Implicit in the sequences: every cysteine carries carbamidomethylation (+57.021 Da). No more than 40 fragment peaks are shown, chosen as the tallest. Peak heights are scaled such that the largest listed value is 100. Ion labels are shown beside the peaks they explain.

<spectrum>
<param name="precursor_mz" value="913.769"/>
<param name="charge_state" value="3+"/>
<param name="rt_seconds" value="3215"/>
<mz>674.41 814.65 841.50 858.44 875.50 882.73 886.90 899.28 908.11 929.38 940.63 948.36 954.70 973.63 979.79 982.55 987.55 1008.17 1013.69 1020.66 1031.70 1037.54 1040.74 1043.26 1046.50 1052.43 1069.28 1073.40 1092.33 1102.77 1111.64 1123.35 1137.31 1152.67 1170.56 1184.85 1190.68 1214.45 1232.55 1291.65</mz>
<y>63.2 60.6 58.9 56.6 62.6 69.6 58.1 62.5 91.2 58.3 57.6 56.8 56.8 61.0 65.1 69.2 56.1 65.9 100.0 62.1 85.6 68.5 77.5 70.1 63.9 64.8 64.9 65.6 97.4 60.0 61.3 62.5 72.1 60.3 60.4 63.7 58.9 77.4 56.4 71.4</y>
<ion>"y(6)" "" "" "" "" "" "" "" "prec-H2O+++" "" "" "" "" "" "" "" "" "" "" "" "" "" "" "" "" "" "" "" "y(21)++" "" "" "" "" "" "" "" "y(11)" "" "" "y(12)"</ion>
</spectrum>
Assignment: GQAGGWTSTESLSSVTSEDGKPAFSPR
Reliability: uncertain, 60%
Close rivals: another sequence or form - uncertain, 40%
Precursor neutral mass: 2738.285 Da

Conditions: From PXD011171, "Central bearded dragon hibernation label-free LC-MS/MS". In terms of species, the sample is from Pogona vitticeps. Proteins were cut into peptides with trypsin. The peptides were measured on Orbitrap Fusion Lumos. Fragments were measured at unit resolution, so match them within 0.5 m/z.